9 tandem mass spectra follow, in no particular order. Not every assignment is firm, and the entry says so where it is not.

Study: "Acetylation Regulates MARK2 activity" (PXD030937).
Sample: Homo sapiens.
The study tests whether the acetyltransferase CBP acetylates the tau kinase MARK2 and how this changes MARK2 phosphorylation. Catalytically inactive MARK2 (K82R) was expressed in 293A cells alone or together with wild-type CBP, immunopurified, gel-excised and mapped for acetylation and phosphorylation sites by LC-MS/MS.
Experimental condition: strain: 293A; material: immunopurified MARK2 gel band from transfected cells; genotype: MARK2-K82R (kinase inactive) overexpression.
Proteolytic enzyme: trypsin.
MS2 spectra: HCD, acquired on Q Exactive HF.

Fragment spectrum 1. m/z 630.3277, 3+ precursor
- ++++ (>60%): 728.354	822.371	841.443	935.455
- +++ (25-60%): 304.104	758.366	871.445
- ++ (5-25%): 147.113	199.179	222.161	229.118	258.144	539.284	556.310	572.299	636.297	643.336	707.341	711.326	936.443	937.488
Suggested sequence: DLK(cam)AENLLLDADM(ox)NIK
Probability correct: 40%
Lower-ranked matches: DLKAE(cam)NLLLDADM(ox)NIK (25%)
Assigned peaks for the leading candidate:
mz,ion
147.113,y1
229.118,b2
572.299,y10-H2O++
636.297,y5
707.341,y6
711.326,b6-NH3
728.354,b6
758.366,b13++
822.371,y7
841.443,b7
935.455,y8
937.488,b8-NH3

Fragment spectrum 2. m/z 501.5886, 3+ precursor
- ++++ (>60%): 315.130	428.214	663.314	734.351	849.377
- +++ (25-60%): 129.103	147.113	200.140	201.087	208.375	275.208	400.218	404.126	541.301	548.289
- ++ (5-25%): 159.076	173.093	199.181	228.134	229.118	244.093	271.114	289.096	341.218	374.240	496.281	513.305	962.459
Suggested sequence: AENLLLDGD(cam)MNIK
Probability correct: 70%
Assigned peaks:
mz,ion
129.103,y1-H2O
147.113,y1
173.093,a2
200.140,internal NL-CO
201.087,b2
228.134,internal NL
229.118,internal LD
244.093,internal EN
315.130,b3
341.218,internal NLL
374.240,y3
400.218,a4
428.214,b4
513.305,a5
541.301,b5
734.351,y6
849.377,y7
962.459,y8

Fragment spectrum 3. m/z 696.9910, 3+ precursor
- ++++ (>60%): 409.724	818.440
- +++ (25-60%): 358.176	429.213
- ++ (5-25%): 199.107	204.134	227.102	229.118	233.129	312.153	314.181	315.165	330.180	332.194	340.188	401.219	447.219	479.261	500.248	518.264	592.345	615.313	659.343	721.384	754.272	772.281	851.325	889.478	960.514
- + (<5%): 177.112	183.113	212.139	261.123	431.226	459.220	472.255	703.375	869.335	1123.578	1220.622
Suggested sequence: LDTFC(triox)GSPPYAAPELFQGK
Probability correct: 85%
Modified residues: trioxidation on C5
Precursor mass error: +0.1 ppm
Assigned peaks:
mz,ion
199.107,internal PE-CO
204.134,y2
227.102,internal PE
229.118,b2
233.129,internal PY-CO
261.123,internal PY
312.153,b3-H2O
314.181,y3-H2O
315.165,y3-NH3
332.194,y3
340.188,internal PEL
358.176,internal PPY
409.724,y7++
429.213,internal PPYA
459.220,b4-H2O
479.261,y4
500.248,internal PPYAA
518.264,internal ELFQ
592.345,y5
615.313,internal PELFQ
659.343,y12++
703.375,y6-H2O
721.384,y6
754.272,b7-H2O
772.281,b7
818.440,y7
851.325,b8-H2O
869.335,b8
889.478,y8
960.514,y9
1123.578,y10
1220.622,y11

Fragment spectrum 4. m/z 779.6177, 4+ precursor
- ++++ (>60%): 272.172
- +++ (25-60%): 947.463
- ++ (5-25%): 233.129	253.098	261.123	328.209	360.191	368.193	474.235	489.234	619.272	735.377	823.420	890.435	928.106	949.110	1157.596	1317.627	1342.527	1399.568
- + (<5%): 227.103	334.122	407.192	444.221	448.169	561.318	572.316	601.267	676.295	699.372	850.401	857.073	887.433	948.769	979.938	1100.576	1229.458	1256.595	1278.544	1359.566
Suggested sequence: WM(ox)NVGHEDDELKPYVEPLPDYKD(cam)PR
Probability correct: 65%
Lower-ranked matches: WM(ox)NVGHEDDELKPYVEPLPDYK(cam)DPR (5%)
Assigned peaks for the leading candidate:
mz,ion
227.103,internal EP
233.129,internal PY-CO
261.123,internal PY
272.172,y2
334.122,b2
360.191,internal PYV
368.193,y5++
407.192,internal DYK
444.221,y3
448.169,b3
474.235,y7++
489.234,internal PYVE
572.316,y4
676.295,internal PDYKD(cam)
699.372,internal PYVEPL
735.377,y5
823.420,y13++
850.401,y6
857.073,y21+++
928.106,y23+++
947.463,y7
948.769,b23+++
979.938,b16++
1157.596,y9
1229.458,b10
1256.595,y20++
1278.544,b11-CH4SO
1342.527,b11

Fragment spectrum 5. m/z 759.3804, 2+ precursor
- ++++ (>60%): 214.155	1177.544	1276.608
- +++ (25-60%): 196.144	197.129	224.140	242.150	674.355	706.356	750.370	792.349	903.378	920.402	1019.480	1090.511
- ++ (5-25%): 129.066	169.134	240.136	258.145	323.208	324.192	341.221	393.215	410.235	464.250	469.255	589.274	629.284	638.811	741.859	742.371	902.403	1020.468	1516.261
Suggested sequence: QIVSAVQYC(cam)H(cam)QK
Probability correct: 75%
Assigned peaks:
mz,ion
214.155,a2
224.140,b2-H2O
242.150,b2
258.145,y2-NH3
323.208,b3-H2O
324.192,b3-NH3
341.221,b3
410.235,b4-H2O
469.255,y3
589.274,y9++
629.284,y4
638.811,y10++
750.370,precursor-H2O++
792.349,y5
903.378,y6-NH3
920.402,y6
1019.480,y7
1090.511,y8
1177.544,y9
1276.608,y10

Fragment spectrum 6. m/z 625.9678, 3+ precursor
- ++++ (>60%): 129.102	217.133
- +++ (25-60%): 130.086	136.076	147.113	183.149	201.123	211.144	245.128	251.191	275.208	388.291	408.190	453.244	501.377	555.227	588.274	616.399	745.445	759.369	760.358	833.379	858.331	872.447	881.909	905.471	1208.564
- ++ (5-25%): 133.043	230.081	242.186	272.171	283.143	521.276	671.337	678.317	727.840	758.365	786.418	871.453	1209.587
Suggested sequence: IPFYM(ox)STDC(cam)EN(deam)LLKK
Probability correct: 99%
Modified residues: oxidation on M5, carbamidomethylation on C9 and deamidation on N11
Precursor mass error: +1.1 ppm
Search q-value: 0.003
Assigned peaks:
mz,ion
129.102,y1-H2O
130.086,y1-NH3
133.043,immonium C(cam)
136.076,immonium Y
147.113,y1
183.149,a2
211.144,b2
217.133,internal PF-CO
242.186,internal LK
245.128,internal PF
251.191,y4++
275.208,y2
388.291,y3
408.190,internal PFY
453.244,y7++
501.377,y4
521.276,b4
555.227,internal PFYM(ox)
588.274,y14+++
616.399,y5
678.317,y11++
745.445,y6
833.379,y13++
881.909,y14++
905.471,y7
1208.564,y10

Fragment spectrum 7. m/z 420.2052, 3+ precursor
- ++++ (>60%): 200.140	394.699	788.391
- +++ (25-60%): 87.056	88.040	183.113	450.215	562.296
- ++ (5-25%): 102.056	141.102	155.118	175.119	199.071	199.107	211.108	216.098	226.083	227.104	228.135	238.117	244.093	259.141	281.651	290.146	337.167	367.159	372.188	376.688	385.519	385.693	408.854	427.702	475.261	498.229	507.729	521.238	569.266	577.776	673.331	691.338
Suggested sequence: NLNEPESK(cam)DR
Probability correct: 75%
Assigned peaks:
mz,ion
87.056,a1
88.040,immonium D
102.056,immonium E
175.119,y1
199.107,internal EP-CO
200.140,a2
211.108,b2-NH3
216.098,internal NE-CO
226.083,internal NE-H2O
227.104,internal EP
228.135,b2
244.093,internal NE
281.651,y4++
290.146,y2
337.167,y5-H2O++
385.693,y6-H2O++
394.699,y6++
450.215,y7-H2O++
475.261,y3
507.729,y8-NH3++
562.296,y4
673.331,y5-H2O
691.338,y5
788.391,y6

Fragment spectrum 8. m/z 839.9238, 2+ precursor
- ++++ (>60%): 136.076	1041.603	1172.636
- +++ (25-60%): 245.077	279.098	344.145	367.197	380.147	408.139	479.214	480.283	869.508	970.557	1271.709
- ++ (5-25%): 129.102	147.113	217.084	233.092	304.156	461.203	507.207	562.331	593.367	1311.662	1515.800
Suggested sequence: YN(deam)EVMATYLLLGYK
Probability correct: 95%
Modified residues: deamidation on N2
Precursor mass error: +0.4 ppm
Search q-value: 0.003
Source protein: Serine/threonine-protein kinase MARK2 (MARK2, Q7KZI7)
Species: Homo sapiens
Assigned peaks:
mz,ion
129.102,y1-H2O
136.076,immonium Y
147.113,y1
217.084,internal N(deam)E-CO
245.077,internal N(deam)E
279.098,b2
344.145,internal N(deam)EV
367.197,y3
380.147,a3
408.139,b3
479.214,a4
480.283,y4
507.207,b4
593.367,y5
869.508,y7
970.557,y8
1041.603,y9
1172.636,y10
1271.709,y11

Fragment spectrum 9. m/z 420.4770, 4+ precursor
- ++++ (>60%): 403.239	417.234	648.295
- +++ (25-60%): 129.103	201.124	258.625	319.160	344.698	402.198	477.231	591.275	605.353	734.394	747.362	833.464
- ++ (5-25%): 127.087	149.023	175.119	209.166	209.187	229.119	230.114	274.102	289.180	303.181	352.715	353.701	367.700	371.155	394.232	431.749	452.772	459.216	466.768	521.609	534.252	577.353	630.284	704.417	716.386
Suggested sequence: no reliable match